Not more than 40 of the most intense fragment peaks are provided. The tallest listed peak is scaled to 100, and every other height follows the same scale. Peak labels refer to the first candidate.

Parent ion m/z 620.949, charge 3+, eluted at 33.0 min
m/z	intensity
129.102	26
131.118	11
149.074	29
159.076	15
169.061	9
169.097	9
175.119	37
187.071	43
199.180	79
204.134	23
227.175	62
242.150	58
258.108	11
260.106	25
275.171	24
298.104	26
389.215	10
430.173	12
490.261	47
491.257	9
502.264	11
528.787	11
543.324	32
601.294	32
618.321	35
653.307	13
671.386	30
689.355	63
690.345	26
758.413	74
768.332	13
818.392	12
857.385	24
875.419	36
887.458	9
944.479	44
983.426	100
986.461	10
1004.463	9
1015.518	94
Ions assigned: y7+ = 689.355 | b2+ = 242.150 | y5+ = 490.261 | y9+ = 875.419 | y6+ = 618.321 | y6-NH3+ = 601.294 | y1-H2O+ = 129.102 | b7+ = 857.385 | y3+ = 275.171 | y2+ = 204.134 | b5-H2O+ = 653.307 | internal-QWD = 430.173 | y8+ = 818.392 | internal-GEA = 258.108 | y10-H2O+ = 986.461 | y4+ = 389.215 | y10+ = 1004.463
Match: LQWDQGEEGEAQTNAGK, 99%
Modified residues: none; Molecular formula: C77H117N23O31; Cleavages seen: 10 of 16; Protein match: Outer membrane porin (Pden_2763, A1B5Q3); Position in protein: 130-146; Organism: Paracoccus denitrificans; Precursor neutral mass: 1859.825 Da
Likely interfering peptide: LLAGESGAGPITR, charge 2, m/z 621.34; its peaks: y1+ = 175.119 | b2+ = 227.175 | y5+ = 543.324 | y7+ = 671.386 | y8+ = 758.413 | y9+ = 887.458 | y10+ = 944.479 | y11+ = 1015.518

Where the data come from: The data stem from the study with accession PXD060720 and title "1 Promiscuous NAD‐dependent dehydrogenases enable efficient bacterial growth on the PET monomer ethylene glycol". The sample originates from Paracoccus denitrificans SD1. Recorded for this sample: material: cells. The digestion used trypsin. Recorded with HCD fragmentation (instrument: Orbitrap Exploris 480).